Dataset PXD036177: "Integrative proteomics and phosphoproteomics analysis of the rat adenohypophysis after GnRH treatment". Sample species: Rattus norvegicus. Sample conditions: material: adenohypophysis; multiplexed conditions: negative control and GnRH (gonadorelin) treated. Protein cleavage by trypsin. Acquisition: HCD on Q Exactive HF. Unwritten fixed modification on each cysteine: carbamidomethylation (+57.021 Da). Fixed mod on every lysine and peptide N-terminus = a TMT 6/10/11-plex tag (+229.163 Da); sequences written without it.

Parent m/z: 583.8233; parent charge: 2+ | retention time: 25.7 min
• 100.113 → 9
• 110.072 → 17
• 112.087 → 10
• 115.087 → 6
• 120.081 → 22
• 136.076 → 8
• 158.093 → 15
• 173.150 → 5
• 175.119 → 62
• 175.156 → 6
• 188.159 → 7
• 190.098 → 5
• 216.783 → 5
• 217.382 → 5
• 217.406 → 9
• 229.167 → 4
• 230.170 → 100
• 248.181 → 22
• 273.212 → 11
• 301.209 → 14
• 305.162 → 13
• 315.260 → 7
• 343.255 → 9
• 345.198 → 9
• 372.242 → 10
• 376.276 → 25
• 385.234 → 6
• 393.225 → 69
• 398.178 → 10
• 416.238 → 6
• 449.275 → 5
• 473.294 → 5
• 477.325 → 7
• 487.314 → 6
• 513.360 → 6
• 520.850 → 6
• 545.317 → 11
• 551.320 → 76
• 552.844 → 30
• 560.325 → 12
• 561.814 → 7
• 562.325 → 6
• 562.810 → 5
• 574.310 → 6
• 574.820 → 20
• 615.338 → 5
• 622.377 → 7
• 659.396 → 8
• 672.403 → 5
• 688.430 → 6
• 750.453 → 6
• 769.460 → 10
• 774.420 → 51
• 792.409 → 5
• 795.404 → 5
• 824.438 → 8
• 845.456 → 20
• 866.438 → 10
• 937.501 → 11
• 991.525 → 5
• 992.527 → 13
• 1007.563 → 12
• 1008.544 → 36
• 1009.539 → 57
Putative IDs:
  AATSVDAFR | very high, 99%
Mods: only the fixed ones
Elemental formula: C48[13C]4H84N13[15N]O16
Monoisotopic mass: 1165.6294 Da
Error: +2.2 ppm
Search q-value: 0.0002
From protein: Glucose-fructose oxidoreductase domain-containing protein 2 (Gfod2, F7EU20)
Protein positions: 97-105
Neutral mass: 1165.632 Da
Residues whose order the peaks leave open: none
Annotation: [(175.119, "y(1)"), (393.225, "y(3)"), (795.404, "y(7)"), (866.438, "y(8)"), (301.209, "b(1)"), (372.242, "b(2)"), (473.294, "b(3)"), (560.325, "b(4)"), (659.396, "b(5)"), (774.420, "b(6)"), (845.456, "b(7)"), (992.527, "b(8)"), (158.093, "y(1)-NH3"), (305.162, "y(2)-NH3"), (273.212, "a(1)"), (574.820, "prec-H2O++"), (112.087, "imm(R-NH3)"), (120.081, "imm(F)"), (230.170, "tag ion")]